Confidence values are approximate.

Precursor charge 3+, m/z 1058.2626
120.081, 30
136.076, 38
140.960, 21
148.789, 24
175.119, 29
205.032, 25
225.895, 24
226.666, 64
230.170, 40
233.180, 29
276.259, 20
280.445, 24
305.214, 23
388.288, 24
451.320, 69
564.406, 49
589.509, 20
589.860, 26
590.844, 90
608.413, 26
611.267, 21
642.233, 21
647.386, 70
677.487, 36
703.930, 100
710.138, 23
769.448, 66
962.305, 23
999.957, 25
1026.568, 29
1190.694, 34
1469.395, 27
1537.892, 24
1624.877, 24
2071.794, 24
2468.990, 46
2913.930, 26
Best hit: [TMTpro]-GSK[TMTpro]SPDLLMYQGPPDTAEIIK[TMTpro], probable, 90%
PTMs: a TMTpro tag on the N-terminus, a TMTpro tag on K3 and a TMTpro tag on K21
Calculated monoisotopic mass: 3171.7671 Da
Protein's organism: Homo sapiens
Stretches of unproven order: G1-D6, Y10-P13, P14-E18
Peak assignments: immonium Y (136.076), cleaved tag (305.214), y1 (451.320), y2 (564.406), b6^2 (590.844), int PPDTAE (611.267), b7^2 (647.386), y3 (677.487), b8^2 (703.930), b9^2 (769.448), y8 (1190.694), b9 (1537.892)

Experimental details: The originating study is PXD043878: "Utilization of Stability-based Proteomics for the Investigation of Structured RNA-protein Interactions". This sample is of Homo sapiens origin. The sample: strain: LNCaP; material: nuclear lysate. The protease here was trypsin. Acquired on Orbitrap Exploris 480 with HCD.